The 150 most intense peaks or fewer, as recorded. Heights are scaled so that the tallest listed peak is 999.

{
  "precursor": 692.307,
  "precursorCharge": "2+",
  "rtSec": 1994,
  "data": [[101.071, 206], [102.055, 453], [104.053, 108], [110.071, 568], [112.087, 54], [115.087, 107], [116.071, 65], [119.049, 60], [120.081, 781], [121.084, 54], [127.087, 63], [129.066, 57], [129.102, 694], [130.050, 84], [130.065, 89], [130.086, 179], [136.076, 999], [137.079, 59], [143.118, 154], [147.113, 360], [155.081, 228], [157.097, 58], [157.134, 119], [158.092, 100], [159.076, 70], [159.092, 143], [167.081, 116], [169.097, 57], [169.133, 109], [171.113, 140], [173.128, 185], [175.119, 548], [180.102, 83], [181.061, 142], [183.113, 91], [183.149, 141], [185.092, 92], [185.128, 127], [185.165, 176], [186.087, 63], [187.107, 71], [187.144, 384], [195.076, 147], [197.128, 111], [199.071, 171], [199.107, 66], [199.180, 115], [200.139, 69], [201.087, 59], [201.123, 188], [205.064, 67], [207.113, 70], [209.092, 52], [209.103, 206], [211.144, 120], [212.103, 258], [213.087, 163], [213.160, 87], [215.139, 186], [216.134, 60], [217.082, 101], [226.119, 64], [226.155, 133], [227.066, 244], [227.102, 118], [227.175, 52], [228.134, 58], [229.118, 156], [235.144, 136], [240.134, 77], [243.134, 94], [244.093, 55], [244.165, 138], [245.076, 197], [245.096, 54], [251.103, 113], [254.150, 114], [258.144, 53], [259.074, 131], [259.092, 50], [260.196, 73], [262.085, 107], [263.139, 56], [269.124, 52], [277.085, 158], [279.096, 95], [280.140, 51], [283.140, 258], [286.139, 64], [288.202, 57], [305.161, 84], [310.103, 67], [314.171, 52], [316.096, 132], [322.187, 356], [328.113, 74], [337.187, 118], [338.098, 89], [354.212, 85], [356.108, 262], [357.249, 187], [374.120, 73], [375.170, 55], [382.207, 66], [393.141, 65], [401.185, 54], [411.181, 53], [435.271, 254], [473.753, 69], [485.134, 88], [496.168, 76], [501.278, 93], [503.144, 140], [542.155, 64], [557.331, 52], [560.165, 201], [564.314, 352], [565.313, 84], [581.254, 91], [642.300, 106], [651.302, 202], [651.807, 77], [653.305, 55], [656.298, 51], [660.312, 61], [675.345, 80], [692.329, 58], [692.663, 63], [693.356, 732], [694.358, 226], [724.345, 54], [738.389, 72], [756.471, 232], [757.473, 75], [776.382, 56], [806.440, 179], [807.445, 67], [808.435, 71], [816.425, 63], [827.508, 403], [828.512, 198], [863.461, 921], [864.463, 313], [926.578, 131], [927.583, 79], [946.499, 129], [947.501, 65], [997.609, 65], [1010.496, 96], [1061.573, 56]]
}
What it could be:
- EDEM(ox)GLEEIFR (confidence 99%)
PTMs: oxidation on M4; Calculated mass: 1382.6024 Da; Explained intensity: 29%; Cleavages seen: 8 of 10; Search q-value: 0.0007; Species: Acetivibrio thermocellus; Order taken from the database: E1-D2, L6-E7
Peak identities:
102.055 → a1
104.053 → imm. M
112.087 → imm. R-NH3
120.081 → imm. F
121.084 → imm. F M+1
158.092 → y1-NH3
175.119 → y1
217.082 → a2
227.066 → b2-H2O
245.076 → b2
305.161 → y2-NH3
322.187 → y2
356.108 → b3-H2O
374.120 → b3
435.271 → y3
503.144 → b4-H2O
560.165 → b5-H2O
564.314 → y4
565.313 → y4 M+1
660.312 → precursor-CH4SO++
675.345 → y5-H2O
806.440 → y6
807.445 → y6 M+1
863.461 → y7
864.463 → y7 M+1
946.499 → y8-CH4SO
947.501 → y8-CH4SO M+1
1010.496 → y8

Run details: The sample: organism: SEM1b microbial consortium (Ruminiclostridium thermocellum, Coprothermobacter proteolyticus, Methanothermobacter thermautotrophicus and others); material: cells from culture; medium: spruce cellulose medium; time: 13 h. Enzyme: trypsin. How were the spectra acquired? On Q Exactive, using HCD.